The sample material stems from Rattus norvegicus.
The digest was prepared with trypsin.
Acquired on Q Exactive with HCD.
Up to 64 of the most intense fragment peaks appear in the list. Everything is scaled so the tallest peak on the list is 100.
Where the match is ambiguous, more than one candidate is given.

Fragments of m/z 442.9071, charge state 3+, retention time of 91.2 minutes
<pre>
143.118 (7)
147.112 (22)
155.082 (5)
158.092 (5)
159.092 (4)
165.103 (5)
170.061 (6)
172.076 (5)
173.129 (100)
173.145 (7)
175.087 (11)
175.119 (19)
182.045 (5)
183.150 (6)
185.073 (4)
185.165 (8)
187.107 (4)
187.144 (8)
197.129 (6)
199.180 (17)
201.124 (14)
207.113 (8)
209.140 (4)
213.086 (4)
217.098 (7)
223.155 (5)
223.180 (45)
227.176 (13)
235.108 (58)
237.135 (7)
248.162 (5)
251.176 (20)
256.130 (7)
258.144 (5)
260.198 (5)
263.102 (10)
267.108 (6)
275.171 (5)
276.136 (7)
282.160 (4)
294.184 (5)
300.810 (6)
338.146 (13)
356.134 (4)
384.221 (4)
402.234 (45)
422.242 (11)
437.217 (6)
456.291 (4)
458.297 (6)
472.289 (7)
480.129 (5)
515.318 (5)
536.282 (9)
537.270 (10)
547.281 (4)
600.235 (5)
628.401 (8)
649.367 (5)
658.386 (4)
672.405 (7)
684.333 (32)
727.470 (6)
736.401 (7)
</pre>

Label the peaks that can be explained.
147.112 -> y1; 248.162 -> y2; 402.234 -> y4; 515.318 -> y5; 628.401 -> y6; 727.470 -> y7; 263.102 -> b2; 600.235 -> b5; 384.221 -> y4-H2O; 235.108 -> a2; 256.130 -> internal-PGT; 338.146 -> internal-AEH

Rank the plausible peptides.
DFAEHVLIPGTK
Certainty: almost certain

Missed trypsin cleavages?
There are none.

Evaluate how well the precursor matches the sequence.
Error in ppm: +1.1 (calculated m/z 442.9066).

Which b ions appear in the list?
b2 and b5.